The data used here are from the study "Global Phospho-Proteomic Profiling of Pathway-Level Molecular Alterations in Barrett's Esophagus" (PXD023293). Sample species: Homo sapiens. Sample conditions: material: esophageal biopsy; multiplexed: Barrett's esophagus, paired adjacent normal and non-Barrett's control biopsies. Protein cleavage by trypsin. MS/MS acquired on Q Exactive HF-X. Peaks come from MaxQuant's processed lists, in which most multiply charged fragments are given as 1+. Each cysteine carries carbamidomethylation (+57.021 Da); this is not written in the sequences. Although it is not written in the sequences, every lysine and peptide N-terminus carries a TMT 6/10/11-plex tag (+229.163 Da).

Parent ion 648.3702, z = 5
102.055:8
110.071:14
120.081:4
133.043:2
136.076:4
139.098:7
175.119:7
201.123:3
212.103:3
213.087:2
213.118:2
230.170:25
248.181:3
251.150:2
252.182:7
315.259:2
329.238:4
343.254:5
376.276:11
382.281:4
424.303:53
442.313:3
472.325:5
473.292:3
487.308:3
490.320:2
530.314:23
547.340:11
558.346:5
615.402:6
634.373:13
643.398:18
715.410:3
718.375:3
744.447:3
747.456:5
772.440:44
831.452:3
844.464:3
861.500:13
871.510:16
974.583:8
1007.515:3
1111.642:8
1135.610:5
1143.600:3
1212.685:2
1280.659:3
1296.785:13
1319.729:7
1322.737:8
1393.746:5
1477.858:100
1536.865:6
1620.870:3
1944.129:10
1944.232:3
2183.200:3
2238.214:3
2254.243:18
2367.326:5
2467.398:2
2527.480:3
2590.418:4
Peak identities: y1 (376.28) | y2 (490.32) | y3 (547.34) | y4 (634.37) | y5 (747.46) | y6 (861.50) | y7 (974.58) | y8 (1111.64) | y9 (1212.69) | y12 (1536.87) | y15 (2183.20) | y16 (2254.24) | y17 (2367.33) | b1 (329.24) | b3 (473.29) | b4 (530.31) | b5 (643.40) | b6 (772.44) | b7 (871.51) | y6-NH3 (844.46) | a5 (615.40) | a6 (744.45) | int(AEK) (558.35) | int(AEKC) (718.38) | imm(E) (102.06) | imm(H) (110.07) | imm(C(cam)) (133.04) | tag ion (230.17)
Likeliest peptide: VSGGLEVLAEKCPNLTHLNLSGNK
ID confidence: secure
Mods: only the fixed ones
Calculated monoisotopic mass: 3236.8160 Da
Mass error: -0.4 ppm
Bond coverage: 18 of 23
Protein match: Acidic leucine-rich nuclear phosphoprotein 32 family member A (ANP32A, P39687)
Residues: 76-99
Order not fixed by the main ion series: S2-G3, E10-C12, P13-L15